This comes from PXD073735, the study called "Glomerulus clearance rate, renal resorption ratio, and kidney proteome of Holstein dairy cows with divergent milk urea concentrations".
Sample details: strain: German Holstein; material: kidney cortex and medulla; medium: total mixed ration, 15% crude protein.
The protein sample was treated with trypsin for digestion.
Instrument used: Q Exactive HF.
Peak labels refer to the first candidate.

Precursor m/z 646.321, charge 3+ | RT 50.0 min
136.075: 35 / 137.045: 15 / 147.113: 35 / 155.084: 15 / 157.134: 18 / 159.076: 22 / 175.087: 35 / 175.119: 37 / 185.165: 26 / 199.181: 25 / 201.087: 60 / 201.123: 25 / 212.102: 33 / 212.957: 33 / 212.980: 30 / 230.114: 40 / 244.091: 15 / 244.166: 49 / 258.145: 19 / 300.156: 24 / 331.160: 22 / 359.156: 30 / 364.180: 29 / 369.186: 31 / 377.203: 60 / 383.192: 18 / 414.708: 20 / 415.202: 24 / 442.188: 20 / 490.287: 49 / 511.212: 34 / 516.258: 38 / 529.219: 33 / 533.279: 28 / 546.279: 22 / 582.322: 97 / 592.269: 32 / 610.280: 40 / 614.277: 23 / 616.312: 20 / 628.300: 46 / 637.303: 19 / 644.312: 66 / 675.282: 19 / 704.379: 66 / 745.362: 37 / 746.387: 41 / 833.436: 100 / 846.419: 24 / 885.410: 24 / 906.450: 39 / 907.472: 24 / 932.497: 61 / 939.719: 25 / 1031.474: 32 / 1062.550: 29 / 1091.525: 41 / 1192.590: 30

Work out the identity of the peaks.
644.31 = b5, 704.38 = y6, 377.20 = y3, 490.29 = y4, 1091.53 = y9, 906.45 = y7, 516.26 = b4, 745.36 = b6, 147.11 = y1, 1031.47 = b9, 369.19 = b3, 1192.59 = y10, 364.18 = b6-H2O++, 846.42 = b7, 885.41 = b8-H2O, 415.20 = b7-NH3++, 546.28 = y9++, 331.16 = internal QTT, 414.71 = b7-H2O++, 258.15 = y2-H2O

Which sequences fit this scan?
RPDFQTTGQW[+15.9949]DVITEK (confidence 90%)

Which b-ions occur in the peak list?
b3, b4, b5, b6, b7 and b9.

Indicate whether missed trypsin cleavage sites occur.
It has none.